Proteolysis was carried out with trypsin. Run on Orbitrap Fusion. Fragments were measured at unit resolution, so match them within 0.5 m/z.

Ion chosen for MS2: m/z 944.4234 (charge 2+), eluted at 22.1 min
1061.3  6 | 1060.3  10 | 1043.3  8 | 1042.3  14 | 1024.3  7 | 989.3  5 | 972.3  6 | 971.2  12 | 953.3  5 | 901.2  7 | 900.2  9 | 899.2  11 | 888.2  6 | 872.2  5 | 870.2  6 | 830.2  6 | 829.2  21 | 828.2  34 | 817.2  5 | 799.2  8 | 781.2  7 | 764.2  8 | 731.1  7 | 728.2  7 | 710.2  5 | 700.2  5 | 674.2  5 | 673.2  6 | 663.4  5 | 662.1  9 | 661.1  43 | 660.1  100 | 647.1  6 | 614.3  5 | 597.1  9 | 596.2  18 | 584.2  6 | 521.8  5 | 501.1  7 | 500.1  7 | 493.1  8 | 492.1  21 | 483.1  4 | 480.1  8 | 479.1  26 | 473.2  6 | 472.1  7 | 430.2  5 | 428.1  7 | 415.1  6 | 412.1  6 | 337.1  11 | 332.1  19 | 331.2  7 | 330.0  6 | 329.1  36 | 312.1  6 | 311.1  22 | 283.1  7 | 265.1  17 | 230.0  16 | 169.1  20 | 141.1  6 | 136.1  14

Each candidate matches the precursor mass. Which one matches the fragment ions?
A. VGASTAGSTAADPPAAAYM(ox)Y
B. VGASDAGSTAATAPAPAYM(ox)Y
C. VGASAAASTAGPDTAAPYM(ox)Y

Option B, VGASDAGSTAATAPAPAYM(ox)Y. Matched b and y fragment ions: 4 for A, 12 for B and 4 for C.

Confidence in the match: 0.99
What each peak is:
- Y immonium, 136.1
- y2-H2O, 311.1
- y2, 329.1
- b5-H2O, 412.1
- b5, 430.2
- b6-H2O, 483.1
- y3, 492.1
- y3 iso1, 493.1
- b6, 501.1
- y5, 660.1
- y5 iso1, 661.1
- b9-H2O, 728.2
- y6, 731.1
- b10-H2O, 799.2
- b10, 817.2
- y7, 828.2
- y7 iso1, 829.2
- b11-H2O, 870.2
- b11, 888.2
- y8, 899.2
- b12, 989.3
- b13-H2O, 1042.3
- b13-H2O iso1, 1043.3
- b13, 1060.3
- b13 iso1, 1061.3